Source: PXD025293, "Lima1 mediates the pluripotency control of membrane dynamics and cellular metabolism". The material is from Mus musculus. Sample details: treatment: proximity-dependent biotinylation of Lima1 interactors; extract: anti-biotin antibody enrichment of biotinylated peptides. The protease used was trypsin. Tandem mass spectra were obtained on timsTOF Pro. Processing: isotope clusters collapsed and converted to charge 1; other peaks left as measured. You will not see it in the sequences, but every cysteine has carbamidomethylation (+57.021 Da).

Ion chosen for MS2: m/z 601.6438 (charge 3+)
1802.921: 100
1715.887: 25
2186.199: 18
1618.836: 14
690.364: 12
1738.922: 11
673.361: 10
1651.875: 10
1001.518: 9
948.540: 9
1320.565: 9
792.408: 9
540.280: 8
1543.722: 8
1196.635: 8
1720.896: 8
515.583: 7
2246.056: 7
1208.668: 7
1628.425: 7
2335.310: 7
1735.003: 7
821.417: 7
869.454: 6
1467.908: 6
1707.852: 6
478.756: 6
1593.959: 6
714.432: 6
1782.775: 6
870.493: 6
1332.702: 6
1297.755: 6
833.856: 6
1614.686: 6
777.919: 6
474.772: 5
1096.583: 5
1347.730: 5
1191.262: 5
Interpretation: SPCLHM[Oxidation]LPHLHFGLK 99%
Molecular formula: C82H127N23O19S2; Calculated mass: 1801.9120 Da; Mass error: -1.3 ppm; Matched intensity: 47%; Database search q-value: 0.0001; Taxon: Mus musculus; Neutral mass: 1801.910 Da
Fragment assignments:
y6	714.432
y8 +PH	948.540
y8++	474.772
y10 +M[Oxidation]L	1208.668
y11++ +H	673.361
y13 +CL	1618.836
y13+++	540.280
y14 +P	1715.887
b13	1543.722
parent	1802.921